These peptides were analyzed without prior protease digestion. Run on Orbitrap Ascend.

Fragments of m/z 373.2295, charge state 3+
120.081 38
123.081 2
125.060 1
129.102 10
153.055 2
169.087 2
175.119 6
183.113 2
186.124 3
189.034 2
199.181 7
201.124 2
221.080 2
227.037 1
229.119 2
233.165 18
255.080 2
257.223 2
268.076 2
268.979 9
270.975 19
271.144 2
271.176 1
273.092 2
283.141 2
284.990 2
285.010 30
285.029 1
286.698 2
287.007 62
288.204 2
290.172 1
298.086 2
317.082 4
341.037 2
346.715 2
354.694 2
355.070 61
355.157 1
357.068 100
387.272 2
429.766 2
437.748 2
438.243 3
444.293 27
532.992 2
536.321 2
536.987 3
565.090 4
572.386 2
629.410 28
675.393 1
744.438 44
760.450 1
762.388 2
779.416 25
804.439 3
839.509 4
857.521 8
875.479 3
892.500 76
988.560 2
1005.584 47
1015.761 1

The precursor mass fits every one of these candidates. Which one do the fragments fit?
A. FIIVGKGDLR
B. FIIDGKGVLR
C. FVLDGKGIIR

B

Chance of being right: 99%
Ion assignments: 175.119 y1 +R | 288.204 y2 +L | 387.272 y3 +V | 444.293 y4 +G | 572.386 y5 +K | 286.698 y5 2+ | 629.410 y6 +G | 744.438 y7 +D | 857.521 y8 +I | 271.176 y2-NH3 | 839.509 y8-H2O | 233.165 a2 | 120.081 Imm-F